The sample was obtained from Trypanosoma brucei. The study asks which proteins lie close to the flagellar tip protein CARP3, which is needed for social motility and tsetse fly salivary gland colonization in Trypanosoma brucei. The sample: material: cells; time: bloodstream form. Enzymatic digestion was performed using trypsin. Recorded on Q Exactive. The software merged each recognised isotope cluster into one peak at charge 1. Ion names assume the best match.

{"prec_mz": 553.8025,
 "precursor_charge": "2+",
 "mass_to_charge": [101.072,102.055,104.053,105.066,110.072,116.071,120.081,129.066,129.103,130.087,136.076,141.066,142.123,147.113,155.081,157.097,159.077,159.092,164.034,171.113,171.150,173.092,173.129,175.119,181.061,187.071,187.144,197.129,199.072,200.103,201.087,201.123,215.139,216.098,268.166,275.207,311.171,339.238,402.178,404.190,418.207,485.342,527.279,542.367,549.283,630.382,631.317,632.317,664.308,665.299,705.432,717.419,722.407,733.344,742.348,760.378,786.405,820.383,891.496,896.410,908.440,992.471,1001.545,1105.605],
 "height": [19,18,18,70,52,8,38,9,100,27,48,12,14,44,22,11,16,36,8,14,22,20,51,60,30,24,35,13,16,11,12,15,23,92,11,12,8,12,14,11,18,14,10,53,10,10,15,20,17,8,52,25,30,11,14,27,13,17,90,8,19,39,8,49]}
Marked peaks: 147.113 is y1 +K | 275.207 is y2 +K | 485.342 is y4 +PL | 542.367 is y5 +G | 705.432 is y6 +Y | 216.098 is b2 +SQ | 402.178 is b3 +W | 129.103 is y1-H2O | 130.087 is y1-NH3 | 199.072 is b2-NH3 | 268.166 is internal-GPL | 339.238 is internal-PLK | 101.072 is Q immonium | 136.076 is Y immonium | 159.092 is W immonium
Call: SQWYGPLKK (confidence 99%)
Mods: none; Chemical formula: C53H79N13O13; Mass error: -1.4 ppm; Cleavages seen: 6 of 8; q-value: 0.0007; Observed mass: 1105.590 Da; Order not fixed by the main ion series: S1-Q2, P6-L7